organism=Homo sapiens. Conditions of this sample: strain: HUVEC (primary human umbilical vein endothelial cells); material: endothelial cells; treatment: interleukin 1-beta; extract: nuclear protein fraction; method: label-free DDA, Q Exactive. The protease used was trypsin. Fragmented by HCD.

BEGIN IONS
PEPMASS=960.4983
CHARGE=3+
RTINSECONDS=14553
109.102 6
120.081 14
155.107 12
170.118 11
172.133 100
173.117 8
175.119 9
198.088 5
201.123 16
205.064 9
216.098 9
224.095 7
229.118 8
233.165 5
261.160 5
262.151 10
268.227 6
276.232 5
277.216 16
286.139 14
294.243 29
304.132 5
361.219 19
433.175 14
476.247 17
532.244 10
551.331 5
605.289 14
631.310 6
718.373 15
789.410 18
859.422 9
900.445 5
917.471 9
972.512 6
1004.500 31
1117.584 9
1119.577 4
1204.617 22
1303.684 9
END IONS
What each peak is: {"y1": 175.12, "y2": 262.15, "y3": 361.22, "y4": 476.25, "y5": 605.29, "y6": 718.37, "y7": 789.41, "y8": 917.47, "y9": 1004.50, "y10": 1117.58, "y11": 1204.62, "y12": 1303.68, "b2": 229.12, "b3": 286.14, "b4": 433.18, "b5": 532.24, "b6": 631.31, "b8": 859.42, "b9": 972.51, "b10": 1119.58, "y8-NH3": 900.45, "a2": 201.12, "internal NT-H2O": 198.09, "internal GM[+15.9949]": 205.06, "internal NT": 216.10, "internal IF-CO": 233.17, "internal IF": 261.16, "internal GM[+15.9949]V": 304.13, "immonium F": 120.08}
Sequence: DLGM[+15.9949]VVDLIFLNTEVSLSQALEDVSR [99%]
Modified residues: oxidation on M4
Formula: C125H207N31O44S
Matched intensity: 61%
Cleavages seen: 20 of 25
Stretches of unproven order: D1-L2, D7-L8, L11-E14